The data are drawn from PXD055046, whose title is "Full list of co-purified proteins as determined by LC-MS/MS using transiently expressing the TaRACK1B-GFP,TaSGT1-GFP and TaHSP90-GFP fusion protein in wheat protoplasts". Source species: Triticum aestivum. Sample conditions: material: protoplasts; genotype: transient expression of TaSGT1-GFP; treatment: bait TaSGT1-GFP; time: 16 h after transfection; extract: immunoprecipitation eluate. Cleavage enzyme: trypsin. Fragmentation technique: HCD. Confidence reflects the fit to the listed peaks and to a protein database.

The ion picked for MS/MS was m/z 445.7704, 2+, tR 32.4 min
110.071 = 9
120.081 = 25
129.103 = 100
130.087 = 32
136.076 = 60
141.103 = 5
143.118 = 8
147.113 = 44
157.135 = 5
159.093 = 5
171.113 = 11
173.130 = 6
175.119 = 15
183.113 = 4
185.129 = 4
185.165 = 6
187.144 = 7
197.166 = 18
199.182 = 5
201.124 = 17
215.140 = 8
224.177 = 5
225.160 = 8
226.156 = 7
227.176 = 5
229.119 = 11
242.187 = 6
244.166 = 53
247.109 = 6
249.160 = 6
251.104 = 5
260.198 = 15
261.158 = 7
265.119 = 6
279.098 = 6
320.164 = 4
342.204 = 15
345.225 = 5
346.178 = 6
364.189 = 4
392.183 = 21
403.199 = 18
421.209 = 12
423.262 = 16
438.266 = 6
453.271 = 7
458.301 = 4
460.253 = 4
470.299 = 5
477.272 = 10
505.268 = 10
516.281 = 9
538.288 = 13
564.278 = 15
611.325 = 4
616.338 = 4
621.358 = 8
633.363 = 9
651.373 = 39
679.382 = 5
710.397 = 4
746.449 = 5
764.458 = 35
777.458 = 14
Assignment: IGVYTIPK
Conf.: high, 99%
Monoisotopic mass: 889.5273 Da
Precursor mass error: -1.2 ppm
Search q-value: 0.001
Observed mass: 889.526 Da
Labelled peaks: y1-H2O = 129.103 | imm. Y = 136.076 | y2 = 244.166 | y1 = 147.113 | y1-NH3 = 130.087 | y7 = 777.458 | internal GVYT = 421.209 | b2 = 171.113 | internal VYTI = 477.272 | b5-H2O = 516.281 | y5 = 621.358 | a2 = 143.118 | y2-H2O = 226.156 | internal VYT-H2O = 346.178 | a3 = 242.187 | internal VYT = 364.189 | internal GVY = 320.164 | y4 = 458.301